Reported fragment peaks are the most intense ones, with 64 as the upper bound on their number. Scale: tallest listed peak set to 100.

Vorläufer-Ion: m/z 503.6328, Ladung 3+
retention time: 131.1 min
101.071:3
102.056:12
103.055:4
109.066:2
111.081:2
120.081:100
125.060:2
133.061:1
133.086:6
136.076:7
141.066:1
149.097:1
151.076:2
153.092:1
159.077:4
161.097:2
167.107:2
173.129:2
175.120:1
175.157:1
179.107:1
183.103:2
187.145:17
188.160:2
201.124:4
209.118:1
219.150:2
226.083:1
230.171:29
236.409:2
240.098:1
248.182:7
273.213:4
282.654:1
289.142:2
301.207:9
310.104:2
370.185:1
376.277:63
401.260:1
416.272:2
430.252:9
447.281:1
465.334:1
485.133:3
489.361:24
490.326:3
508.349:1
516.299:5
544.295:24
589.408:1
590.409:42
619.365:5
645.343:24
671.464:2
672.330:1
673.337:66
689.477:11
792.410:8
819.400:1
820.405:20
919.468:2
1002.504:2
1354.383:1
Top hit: (tmt)-AENEFVTLK(tmt)
Estimated confidence: 50%
Next best: (tmt)-AENEFVTIK(tmt) [50%]
These differ only by I and L, which have the same mass.
Fragment assignments, assuming the first:
101.071:3 = ?
102.056:12 = imm(E)
103.055:4 = ?
109.066:2 = ?
111.081:2 = ?
120.081:100 = imm(F)
125.060:2 = ?
133.061:1 = ?
133.086:6 = ?
136.076:7 = ?
141.066:1 = ?
149.097:1 = ?
151.076:2 = ?
153.092:1 = ?
159.077:4 = ?
161.097:2 = ?
167.107:2 = ?
173.129:2 = internal-VT-CO
175.120:1 = ?
175.157:1 = ?
179.107:1 = ?
183.103:2 = ?
187.145:17 = ?
188.160:2 = ?
201.124:4 = internal-VT
209.118:1 = ?
219.150:2 = ?
226.083:1 = ?
230.171:29 = whole tag
236.409:2 = ?
240.098:1 = ?
248.182:7 = ?
273.213:4 = a1
282.654:1 = ?
289.142:2 = ?
301.207:9 = b1
310.104:2 = ?
370.185:1 = ?
376.277:63 = y1
401.260:1 = ?
416.272:2 = ?
430.252:9 = b2
447.281:1 = ?
465.334:1 = ?
485.133:3 = ?
489.361:24 = y2
490.326:3 = ?
508.349:1 = ?
516.299:5 = a3
544.295:24 = b3
589.408:1 = ?
590.409:42 = y3
619.365:5 = ?
645.343:24 = a4
671.464:2 = y4-H2O
672.330:1 = ?
673.337:66 = b4
689.477:11 = y4
792.410:8 = a5
819.400:1 = ?
820.405:20 = b5
919.468:2 = b6
1002.504:2 = b7-H2O
1354.383:1 = ?

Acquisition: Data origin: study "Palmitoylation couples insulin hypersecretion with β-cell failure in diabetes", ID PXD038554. Sample organism: Mus musculus. Experimental condition: material: pancreatic islets; extract: acyl-RAC palmitoylated protein enrichment. Digestion protease: trypsin. Measurements were performed with Q Exactive HF as the instrument.